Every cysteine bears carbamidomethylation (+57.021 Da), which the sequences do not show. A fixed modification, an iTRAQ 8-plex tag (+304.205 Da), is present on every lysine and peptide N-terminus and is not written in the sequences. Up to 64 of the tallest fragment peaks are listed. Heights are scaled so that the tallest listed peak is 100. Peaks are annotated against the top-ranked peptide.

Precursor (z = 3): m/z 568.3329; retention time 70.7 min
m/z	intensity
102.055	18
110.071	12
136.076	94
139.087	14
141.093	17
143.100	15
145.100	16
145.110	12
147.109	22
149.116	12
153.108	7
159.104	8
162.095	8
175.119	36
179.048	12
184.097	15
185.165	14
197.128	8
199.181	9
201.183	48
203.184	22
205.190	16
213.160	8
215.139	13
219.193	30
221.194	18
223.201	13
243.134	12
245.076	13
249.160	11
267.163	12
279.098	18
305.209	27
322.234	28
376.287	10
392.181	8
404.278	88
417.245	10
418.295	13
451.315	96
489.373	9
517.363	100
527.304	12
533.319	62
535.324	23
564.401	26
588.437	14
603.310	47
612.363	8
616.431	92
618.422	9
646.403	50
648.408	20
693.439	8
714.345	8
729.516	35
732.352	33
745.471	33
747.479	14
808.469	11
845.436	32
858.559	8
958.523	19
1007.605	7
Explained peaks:
ion	m/z
y1+ +K	451.315
y5+	958.523
b2+ +DL	533.319
b3+ +I	646.403
b4+ +V	745.471
whole tag	305.209
Best match: DLIVCLFSK
Reliability: 0.55
Could also be: DIIEYAELK via the M+1 peak (prob. 0.05)
Observed mass: 1701.977 Da

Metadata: Sample source (organism): Homo sapiens. The sample: material: uterosacral ligament connective tissue. Proteins were cut into peptides with trypsin. The instrument used was Q Exactive.